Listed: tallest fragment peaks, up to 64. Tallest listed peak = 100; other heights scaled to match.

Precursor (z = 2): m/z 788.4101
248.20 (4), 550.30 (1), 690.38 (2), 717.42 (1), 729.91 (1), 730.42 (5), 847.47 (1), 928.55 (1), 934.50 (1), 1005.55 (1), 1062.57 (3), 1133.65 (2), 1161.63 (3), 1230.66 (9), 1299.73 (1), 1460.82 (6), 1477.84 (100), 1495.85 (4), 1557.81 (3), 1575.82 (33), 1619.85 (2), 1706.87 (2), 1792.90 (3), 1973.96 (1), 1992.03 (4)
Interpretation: R[Label:13C(6)]ASAGTPSLSAGVS[Phospho]PK[Label:2H(4)] [90%]
PTMs: a heavy SILAC label on R1, phosphorylation on S14 and a SILAC label on K16
Elemental formula: C56[13C]6H105[2H]4N20O25P
Calculated mass: 1574.8063 Da
Mass error: -0.4 ppm
Explained intensity: 28%
From protein: Histone-lysine N-methyltransferase, H3 lysine-79 specific (DOT1L, Q8TEK3)
Residues: 1091-1106
Taxon: Homo sapiens
Neutral mass: 1574.806 Da
Fragment assignments: precursor = 1575.82 | b14-H3PO4 = 1230.66 | b12 = 1062.57 | b13 = 1161.63 | a13 = 1133.65 | b9 = 847.47 | y10-H3PO4 = 928.55 | b11 = 1005.55 | b6 = 550.30 | b10 = 934.50

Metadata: The sample derives from Homo sapiens. Digestion enzyme: trypsin. Acquisition was done on Q Exactive HF-X. The peak lists were processed by MaxQuant, which moves fragments of known charge to their 1+ m/z.